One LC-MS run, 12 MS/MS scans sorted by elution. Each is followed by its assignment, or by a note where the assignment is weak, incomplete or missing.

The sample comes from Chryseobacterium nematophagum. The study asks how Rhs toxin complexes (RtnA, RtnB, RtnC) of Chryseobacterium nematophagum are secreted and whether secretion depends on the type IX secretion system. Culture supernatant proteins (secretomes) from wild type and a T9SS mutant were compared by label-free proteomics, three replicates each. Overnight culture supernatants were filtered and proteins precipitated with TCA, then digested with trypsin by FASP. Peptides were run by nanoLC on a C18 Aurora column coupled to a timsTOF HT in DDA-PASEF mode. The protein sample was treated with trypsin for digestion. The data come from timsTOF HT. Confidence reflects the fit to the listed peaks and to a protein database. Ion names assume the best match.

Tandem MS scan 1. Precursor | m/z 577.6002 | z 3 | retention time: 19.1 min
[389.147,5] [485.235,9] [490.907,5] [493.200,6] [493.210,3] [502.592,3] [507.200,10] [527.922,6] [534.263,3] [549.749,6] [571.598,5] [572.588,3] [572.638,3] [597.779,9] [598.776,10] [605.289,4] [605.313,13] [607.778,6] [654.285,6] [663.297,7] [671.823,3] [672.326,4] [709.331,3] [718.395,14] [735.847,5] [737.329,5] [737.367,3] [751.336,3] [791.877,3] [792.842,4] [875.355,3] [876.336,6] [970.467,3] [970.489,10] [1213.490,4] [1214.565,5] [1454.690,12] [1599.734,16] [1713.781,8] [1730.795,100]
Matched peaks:
- 534.263: y4
- 605.313: y5
- 718.395: y6
- 970.467: y8
- 1214.565: y10
- 607.778: y10^2+
- 671.823: y11^2+
- 735.847: y12^2+
- 1599.734: y13
- 389.147: b3
- 876.336: b7
- 507.200: b8^2+
- 663.297: b11^2+
- 792.842: b13^2+
- 598.776: y10-H2O^2+
- 791.877: y13-NH3^2+
- 654.285: b11-H2O^2+
- 571.598: precursor-H2O^3+
- 672.326: y11^2+ isotope
Top hit: MQ(deam)QKEDDHLAQMQK (0.90); alternatively MQQ(deam)KEDDHLAQMQK (0.05)
Too few site-determining ions to place the modification firmly.
Elemental formula: C70H115N21O26S2 | Calculated monoisotopic mass: 1729.7764 Da | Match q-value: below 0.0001 | Neutral mass: 1729.779 Da

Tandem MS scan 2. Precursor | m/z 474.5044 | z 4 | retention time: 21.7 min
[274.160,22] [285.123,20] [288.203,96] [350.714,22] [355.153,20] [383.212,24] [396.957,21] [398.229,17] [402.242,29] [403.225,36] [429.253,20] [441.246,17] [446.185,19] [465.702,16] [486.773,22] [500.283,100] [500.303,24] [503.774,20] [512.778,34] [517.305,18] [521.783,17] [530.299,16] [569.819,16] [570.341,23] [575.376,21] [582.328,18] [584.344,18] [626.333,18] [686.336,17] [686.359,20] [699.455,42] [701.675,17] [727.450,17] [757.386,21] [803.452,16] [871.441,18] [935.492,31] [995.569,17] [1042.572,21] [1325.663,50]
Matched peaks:
- 288.203: y2
- 403.225: y3
- 686.336: y6
- 757.386: y7
- 500.283: b4
- 727.450: b6
- 569.819: b10^2+
- 512.778: b9-NH3^2+
- 699.455: a6
Top hit: IRTEKVENAPADAPN(deam)IR (0.75)
Neutral mass: 1893.988 Da

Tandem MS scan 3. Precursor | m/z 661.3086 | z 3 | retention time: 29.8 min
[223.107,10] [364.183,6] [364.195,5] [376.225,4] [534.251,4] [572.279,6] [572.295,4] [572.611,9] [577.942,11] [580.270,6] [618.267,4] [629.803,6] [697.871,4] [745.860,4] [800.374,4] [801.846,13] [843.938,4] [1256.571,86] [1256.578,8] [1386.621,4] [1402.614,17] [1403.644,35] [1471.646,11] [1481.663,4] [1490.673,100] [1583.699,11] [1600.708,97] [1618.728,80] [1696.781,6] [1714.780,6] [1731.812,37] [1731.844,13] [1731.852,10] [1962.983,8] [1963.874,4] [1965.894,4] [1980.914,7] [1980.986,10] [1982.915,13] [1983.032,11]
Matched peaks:
- 376.225: y4
- 580.270: y11^2+
- 1256.571: y12
- 1403.644: y13
- 1490.673: y14
- 1618.728: y15
- 1731.812: y16
- 577.942: y16^3+
- 364.183: b3
- 1386.621: y13-NH3
- 1600.708: y15-H2O
- 1714.780: y16-NH3
- 223.107: a2
Top hit: SYIQSFPNQ(deam)GHTMNASAK (0.15); alternatively SYIQSFPNQGHTMN(deam)ASAK (0.15); alternatively SYIQSFPN(deam)QGHTMNASAK (0.10)
Too few site-determining ions to place the modification firmly.
Neutral mass: 1980.904 Da

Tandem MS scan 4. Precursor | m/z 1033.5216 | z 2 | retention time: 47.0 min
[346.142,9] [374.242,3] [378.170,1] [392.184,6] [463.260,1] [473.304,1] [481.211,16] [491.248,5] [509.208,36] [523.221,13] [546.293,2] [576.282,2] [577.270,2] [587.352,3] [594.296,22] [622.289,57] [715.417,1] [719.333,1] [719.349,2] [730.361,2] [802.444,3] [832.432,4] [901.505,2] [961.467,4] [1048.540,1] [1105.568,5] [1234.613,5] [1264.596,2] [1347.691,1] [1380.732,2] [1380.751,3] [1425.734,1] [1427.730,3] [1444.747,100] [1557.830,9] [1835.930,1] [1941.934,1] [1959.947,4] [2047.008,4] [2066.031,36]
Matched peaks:
- 374.242: y3
- 473.304: y4
- 587.352: y5
- 715.417: y6
- 802.444: y7
- 901.505: y8
- 1048.540: y9
- 1105.568: y10
- 1234.613: y11
- 1347.691: y12
- 1444.747: y13
- 1557.830: y14
- 1835.930: y16
- 346.142: b3
- 509.208: b4
- 622.289: b5
- 719.349: b6
- 832.432: b7
- 961.467: b8
- 1264.596: b11
- 1380.751: y13-CH4SO
- 1427.730: y13-NH3
- 481.211: a4
- 594.296: a5
- 2066.031: precursor
- 392.184: int(N(deam)YI)
- 491.248: int(VN(deam)YI)
Top hit: MVN(deam)YIPIEGM(ox)VSQNVLNK (0.98)
Elemental formula: C90H148N22O29S2 | Calculated monoisotopic mass: 2065.0224 Da | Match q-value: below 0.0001 | Neutral mass: 2065.029 Da

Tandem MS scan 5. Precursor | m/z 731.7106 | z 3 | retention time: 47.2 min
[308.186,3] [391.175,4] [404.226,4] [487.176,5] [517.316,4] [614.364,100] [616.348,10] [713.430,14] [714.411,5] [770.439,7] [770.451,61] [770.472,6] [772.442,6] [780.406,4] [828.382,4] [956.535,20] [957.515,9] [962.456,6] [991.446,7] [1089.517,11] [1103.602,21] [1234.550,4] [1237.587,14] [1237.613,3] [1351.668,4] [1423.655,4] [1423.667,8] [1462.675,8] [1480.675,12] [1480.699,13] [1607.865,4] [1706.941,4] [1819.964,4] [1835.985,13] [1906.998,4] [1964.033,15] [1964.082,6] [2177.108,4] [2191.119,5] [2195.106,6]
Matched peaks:
- 404.226: y3
- 517.316: y4
- 614.364: y5
- 713.430: y6
- 770.451: y7
- 956.535: y8
- 1103.602: y9
- 1607.865: y13
- 1706.941: y14
- 487.176: b5
- 828.382: b8
- 991.446: b9
- 1237.587: b11
- 1423.667: b12
- 1480.675: b13
- 1462.675: b13-H2O
- 391.175: int(FWG)
Top hit: N(deam)N(deam)GAQVNKYVFWGVPITQR (0.60); alternatively NN(deam)GAQ(deam)VNKYVFWGVPITQR (0.25); alternatively N(deam)NGAQ(deam)VNKYVFWGVPITQR (0.10)
Too few site-determining ions to place the modification firmly.
Neutral mass: 2192.110 Da

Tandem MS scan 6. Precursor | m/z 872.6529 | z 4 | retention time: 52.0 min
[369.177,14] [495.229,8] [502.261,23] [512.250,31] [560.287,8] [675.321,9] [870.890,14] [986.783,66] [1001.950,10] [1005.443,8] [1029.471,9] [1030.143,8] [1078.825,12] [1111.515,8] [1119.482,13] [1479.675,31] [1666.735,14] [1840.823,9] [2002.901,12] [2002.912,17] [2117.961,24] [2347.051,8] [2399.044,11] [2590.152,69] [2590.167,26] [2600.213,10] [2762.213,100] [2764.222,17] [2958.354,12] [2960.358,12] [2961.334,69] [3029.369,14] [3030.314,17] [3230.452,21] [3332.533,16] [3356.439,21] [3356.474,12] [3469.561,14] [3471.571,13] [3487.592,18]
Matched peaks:
- 675.321: y5
- 870.890: y15^2+
- 2002.901: y17
- 1001.950: y17^2+
- 2590.152: y22
- 2762.213: y24
- 2958.354: y26
- 1479.675: y26^2+
- 986.783: y26^3+
- 3029.369: y27
- 1029.471: y28^3+
- 3230.452: y30
- 512.250: b7-H2O
- 3487.592: precursor
- 369.177: int(PVGD)
Top hit: GVTGSGAPVGDPFDIDYVAHEMGHQFGAN(deam)HTFR (0.85)
Elemental formula: C154H219N43O49S | Calculated monoisotopic mass: 3486.5688 Da | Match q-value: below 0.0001 | Neutral mass: 3486.582 Da

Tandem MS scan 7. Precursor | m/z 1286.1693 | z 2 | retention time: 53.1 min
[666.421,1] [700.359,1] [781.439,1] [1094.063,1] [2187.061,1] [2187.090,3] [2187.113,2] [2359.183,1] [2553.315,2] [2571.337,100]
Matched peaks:
- 700.359: y5
- 2187.090: y19
- 1094.063: y19^2+
- 2359.183: y21
- 666.421: b7
- 781.439: b8
- 2571.337: precursor
Top hit: LVTAPLAN(deam)GTFNTQDLTLFKDYK (0.55)
Neutral mass: 2570.324 Da

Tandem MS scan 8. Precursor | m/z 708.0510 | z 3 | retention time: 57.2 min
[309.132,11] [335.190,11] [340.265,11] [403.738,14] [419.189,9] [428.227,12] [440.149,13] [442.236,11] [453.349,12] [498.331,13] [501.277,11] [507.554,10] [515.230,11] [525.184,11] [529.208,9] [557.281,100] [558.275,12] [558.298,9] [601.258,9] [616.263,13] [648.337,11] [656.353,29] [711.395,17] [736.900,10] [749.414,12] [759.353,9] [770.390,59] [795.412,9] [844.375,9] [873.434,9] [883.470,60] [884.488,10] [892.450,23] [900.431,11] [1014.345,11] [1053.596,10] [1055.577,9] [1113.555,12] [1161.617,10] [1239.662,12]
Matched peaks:
- 557.281: y5
- 656.353: y6
- 770.390: y7
- 883.470: y8
- 442.236: y8^2+
- 340.265: b3
- 453.349: b4
- 1053.596: b11
- 1239.662: b12
Top hit: IIILGN(deam)LGGSNWINVPNNGR (0.50); alternatively IIILGNLGGSN(deam)WINVPNNGR (0.35)
Too few site-determining ions to place the modification firmly.
Neutral mass: 2121.131 Da

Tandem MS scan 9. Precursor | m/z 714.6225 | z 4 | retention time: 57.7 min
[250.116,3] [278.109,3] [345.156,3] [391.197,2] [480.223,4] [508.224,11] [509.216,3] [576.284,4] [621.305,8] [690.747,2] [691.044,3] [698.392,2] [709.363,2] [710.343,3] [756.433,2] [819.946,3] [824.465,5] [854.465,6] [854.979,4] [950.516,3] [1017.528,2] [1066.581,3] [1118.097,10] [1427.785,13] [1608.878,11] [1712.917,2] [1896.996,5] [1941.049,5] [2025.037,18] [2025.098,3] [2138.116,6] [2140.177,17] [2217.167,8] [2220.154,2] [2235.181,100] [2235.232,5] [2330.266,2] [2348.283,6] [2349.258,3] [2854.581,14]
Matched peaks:
- 824.465: y7
- 1066.581: y9
- 1608.878: y14
- 854.465: y15^2+
- 2025.037: y18
- 2138.116: y19
- 2235.181: y20
- 1118.097: y20^2+
- 2348.283: y21
- 345.156: b3
- 508.224: b4
- 621.305: b5
- 2217.167: y20-H2O
- 2330.266: y21-H2O
- 391.197: int(NYI)
Top hit: MVNYIPIEGMVSQ(deam)NVLNKIHNIQ(deam)AK (0.25); alternatively MVNYIPIEGMVSQ(deam)NVLNKIHN(deam)IQAK (0.20); alternatively MVNYIPIEGMVSQN(deam)VLNKIHNIQ(deam)AK (0.20); alternatively MVNYIPIEGMVSQN(deam)VLNKIHN(deam)IQAK (0.15)
Too few site-determining ions to place the modification firmly.
Neutral mass: 2854.461 Da

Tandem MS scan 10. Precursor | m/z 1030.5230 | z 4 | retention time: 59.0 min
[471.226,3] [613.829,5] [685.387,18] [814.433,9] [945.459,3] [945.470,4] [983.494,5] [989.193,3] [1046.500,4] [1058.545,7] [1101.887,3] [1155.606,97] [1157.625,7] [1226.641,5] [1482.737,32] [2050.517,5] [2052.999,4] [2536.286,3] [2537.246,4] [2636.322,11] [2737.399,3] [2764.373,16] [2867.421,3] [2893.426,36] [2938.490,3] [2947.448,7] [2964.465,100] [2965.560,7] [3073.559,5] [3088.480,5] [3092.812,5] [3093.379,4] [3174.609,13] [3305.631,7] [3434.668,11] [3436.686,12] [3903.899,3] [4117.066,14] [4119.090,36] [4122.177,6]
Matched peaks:
- 685.387: y6
- 814.433: y7
- 945.470: y8
- 1058.545: y9
- 1155.606: y10
- 1226.641: y11
- 613.829: y11^2+
- 3073.559: y27
- 1046.500: b9
- 2537.246: b22
- 2636.322: b23
- 2764.373: b24
- 2893.426: b25
- 2964.465: b26
- 1482.737: b26^2+
- 3174.609: b28
- 3305.631: b29
- 3434.668: b30
- 2947.448: b26-NH3
- 471.226: int(PIME)
Top hit: FSDNENLIIKFPDAEGNIKN(deam)YIVQEAPIMEPELQAK (0.35); alternatively FSDNENLIIKFPDAEGN(deam)IKNYIVQEAPIMEPELQAK (0.30); alternatively FSDNENLIIKFPDAEGNIKNYIVQ(deam)EAPIMEPELQAK (0.05); alternatively FSDNEN(deam)LIIKFPDAEGNIKNYIVQEAPIMEPELQAK (0.05)
Too few site-determining ions to place the modification firmly.
Neutral mass: 4118.063 Da

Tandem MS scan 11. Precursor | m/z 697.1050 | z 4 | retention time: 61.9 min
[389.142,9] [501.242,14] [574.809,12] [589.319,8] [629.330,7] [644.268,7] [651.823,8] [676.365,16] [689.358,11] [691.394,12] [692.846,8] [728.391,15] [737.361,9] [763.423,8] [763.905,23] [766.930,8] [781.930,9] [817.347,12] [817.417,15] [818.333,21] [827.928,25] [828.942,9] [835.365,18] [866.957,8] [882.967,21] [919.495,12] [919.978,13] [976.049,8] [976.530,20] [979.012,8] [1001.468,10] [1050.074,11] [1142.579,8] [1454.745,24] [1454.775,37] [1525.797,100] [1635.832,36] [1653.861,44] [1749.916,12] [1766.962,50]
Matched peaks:
- 676.365: y6
- 1454.745: y13
- 1525.797: y14
- 1653.861: y15
- 1766.962: y16
- 919.495: y17^2+
- 976.049: y18^2+
- 1142.579: y21^2+
- 389.142: b3
- 835.365: b7
- 1635.832: y15-H2O
- 1749.916: y16-NH3
- 817.347: b7-H2O
- 1001.468: b9-H2O
- 692.846: precursor-NH3^4+
Top hit: WDSLGEFLALQASLEHLAQTQ(deam)GNKK (0.45); alternatively WDSLGEFLALQASLEHLAQTQGN(deam)KK (0.35)
Too few site-determining ions to place the modification firmly.
Neutral mass: 2784.391 Da

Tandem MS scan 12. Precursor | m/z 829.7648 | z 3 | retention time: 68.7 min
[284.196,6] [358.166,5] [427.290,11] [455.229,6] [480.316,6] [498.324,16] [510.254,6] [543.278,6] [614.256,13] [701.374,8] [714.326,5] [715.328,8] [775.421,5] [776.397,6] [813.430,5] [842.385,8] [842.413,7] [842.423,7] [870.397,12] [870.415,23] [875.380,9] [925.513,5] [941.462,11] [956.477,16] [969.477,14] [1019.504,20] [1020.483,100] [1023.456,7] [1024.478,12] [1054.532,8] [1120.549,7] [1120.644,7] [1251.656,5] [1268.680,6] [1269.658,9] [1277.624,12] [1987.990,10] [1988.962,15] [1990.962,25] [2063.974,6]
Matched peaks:
- 776.397: y6
- 1020.483: y8
- 1988.962: y18
- 427.290: b4
- 498.324: b5
- 1268.680: b13
- 480.316: b5-H2O
- 1251.656: b13-NH3
- 284.196: int(IVA)
Top hit: TLIVAPQTAGC(cam)VGVVPM(ox)QC(cam)LQ(deam)VK at M+1 (0.25); alternatively TLIVAPQTAGC(cam)VGVVPM(ox)Q(deam)C(cam)LQVK at M+1 (0.25)
Neutral mass: 2486.273 Da (M+1 peak)